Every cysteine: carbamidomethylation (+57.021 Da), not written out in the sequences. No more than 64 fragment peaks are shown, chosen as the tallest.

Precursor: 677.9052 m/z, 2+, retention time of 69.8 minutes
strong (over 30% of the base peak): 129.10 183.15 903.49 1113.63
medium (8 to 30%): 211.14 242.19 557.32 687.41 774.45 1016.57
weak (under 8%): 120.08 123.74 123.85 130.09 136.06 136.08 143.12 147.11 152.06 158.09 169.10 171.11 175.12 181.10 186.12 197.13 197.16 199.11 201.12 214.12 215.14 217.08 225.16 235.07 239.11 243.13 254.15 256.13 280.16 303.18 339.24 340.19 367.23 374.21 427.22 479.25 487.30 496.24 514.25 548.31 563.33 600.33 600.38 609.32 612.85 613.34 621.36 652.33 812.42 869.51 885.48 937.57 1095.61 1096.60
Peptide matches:
1. LKPIESSILAQR: almost certain
Formula: C60H107N17O18; Monoisotopic mass: 1353.7980 Da; Protein: Ribosomal protein S6 kinase alpha-1 (RPS6KA1, Q15418); Organism: Homo sapiens; Termini: one end was not made by the enzyme; Residues the ladder does not order: none
Annotation: 158.09 y1-17 | 175.12 y1 | 183.15 internal PI-28 | 201.12 internal SI | 211.14 internal PI | 215.14 internal IE-28 | 217.08 internal ES | 225.16 b2-17 | 242.19 b2 | 243.13 internal IE | 303.18 y2 | 339.24 b3 | 340.19 internal PIE | 374.21 y3 | 427.22 internal PIES | 487.30 y4 | 514.25 internal PIESS | 548.31 y10-18^2 | 557.32 y10^2 | 600.38 y5 | 612.85 y11-17^2 | 621.36 y11^2 | 687.41 y6 | 774.45 y7 | 885.48 y8-18 | 903.49 y8 | 1016.57 y9 | 1095.61 y10-18 | 1096.60 y10-17 | 1113.63 y10

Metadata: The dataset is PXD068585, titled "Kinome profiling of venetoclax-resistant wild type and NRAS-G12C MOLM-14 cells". Material from Homo sapiens was analysed. Proteolysis was carried out with trypsin. Acquisition details: instrument Q Exactive HF, fragmentation HCD.